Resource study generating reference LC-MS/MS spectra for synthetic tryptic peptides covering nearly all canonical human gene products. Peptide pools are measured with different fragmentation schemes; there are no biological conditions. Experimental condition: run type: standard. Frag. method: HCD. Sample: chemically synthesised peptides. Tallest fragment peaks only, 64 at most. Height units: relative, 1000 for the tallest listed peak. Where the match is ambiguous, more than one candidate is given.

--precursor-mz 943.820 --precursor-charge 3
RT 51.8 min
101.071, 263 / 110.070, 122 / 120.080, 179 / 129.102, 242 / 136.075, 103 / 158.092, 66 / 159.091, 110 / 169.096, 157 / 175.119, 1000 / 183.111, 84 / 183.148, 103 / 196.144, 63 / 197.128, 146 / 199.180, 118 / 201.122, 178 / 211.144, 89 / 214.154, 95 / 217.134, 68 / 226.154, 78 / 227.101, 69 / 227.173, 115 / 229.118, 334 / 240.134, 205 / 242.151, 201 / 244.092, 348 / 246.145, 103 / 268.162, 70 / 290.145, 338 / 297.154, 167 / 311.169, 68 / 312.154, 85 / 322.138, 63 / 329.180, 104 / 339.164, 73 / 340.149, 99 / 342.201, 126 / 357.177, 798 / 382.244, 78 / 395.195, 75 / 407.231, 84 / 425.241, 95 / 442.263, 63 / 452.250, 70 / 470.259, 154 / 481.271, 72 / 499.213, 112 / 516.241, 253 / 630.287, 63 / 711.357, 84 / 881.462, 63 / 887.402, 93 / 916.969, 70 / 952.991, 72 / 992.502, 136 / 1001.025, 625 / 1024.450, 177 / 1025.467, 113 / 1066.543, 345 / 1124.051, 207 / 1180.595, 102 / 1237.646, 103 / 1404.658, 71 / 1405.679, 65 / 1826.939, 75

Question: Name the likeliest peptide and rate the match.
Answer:
1) LDQLLDMPAAGLAVQLRHAWNPEDR (99%)

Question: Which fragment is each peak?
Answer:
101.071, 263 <imm(Q)> / 110.070, 122 <imm(H)> / 120.080, 179 <n/a> / 129.102, 242 <n/a> / 136.075, 103 <n/a> / 158.092, 66 <y1-NH3> / 159.091, 110 <imm(W)> / 169.096, 157 <int. PA> / 175.119, 1000 <y1> / 183.111, 84 <n/a> / 183.148, 103 <n/a> / 196.144, 63 <n/a> / 197.128, 146 <n/a> / 199.180, 118 <int. LL-CO> / 201.122, 178 <a2> / 211.144, 89 <n/a> / 214.154, 95 <int. QL-CO> / 217.134, 68 <n/a> / 226.154, 78 <n/a> / 227.101, 69 <int. PE> / 227.173, 115 <int. LL> / 229.118, 334 <b2> / 240.134, 205 <int. PAA> / 242.151, 201 <int. QL> / 244.092, 348 <int. DQ> / 246.145, 103 <n/a> / 268.162, 70 <n/a> / 290.145, 338 <y2> / 297.154, 167 <int. PAAG> / 311.169, 68 <n/a> / 312.154, 85 <n/a> / 322.138, 63 <n/a> / 329.180, 104 <a3> / 339.164, 73 <b3-H2O> / 340.149, 99 <b3-NH3> / 342.201, 126 <int. LLD> / 357.177, 798 <b3> / 382.244, 78 <n/a> / 395.195, 75 <n/a> / 407.231, 84 <n/a> / 425.241, 95 <n/a> / 442.263, 63 <a4> / 452.250, 70 <b4-H2O> / 470.259, 154 <b4> / 481.271, 72 <n/a> / 499.213, 112 <y4-NH3> / 516.241, 253 <y4> / 630.287, 63 <y5> / 711.357, 84 <y11++> / 881.462, 63 <y15++> / 887.402, 93 <y7> / 916.969, 70 <y16++> / 952.991, 72 <n/a> / 992.502, 136 <y18-NH3++> / 1001.025, 625 <y18++> / 1024.450, 177 <y8> / 1025.467, 113 <n/a> / 1066.543, 345 <y19++> / 1124.051, 207 <y20++> / 1180.595, 102 <y21++> / 1237.646, 103 <n/a> / 1404.658, 71 <y11-NH3> / 1405.679, 65 <n/a> / 1826.939, 75 <n/a>

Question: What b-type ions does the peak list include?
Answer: b2, b3 and b4.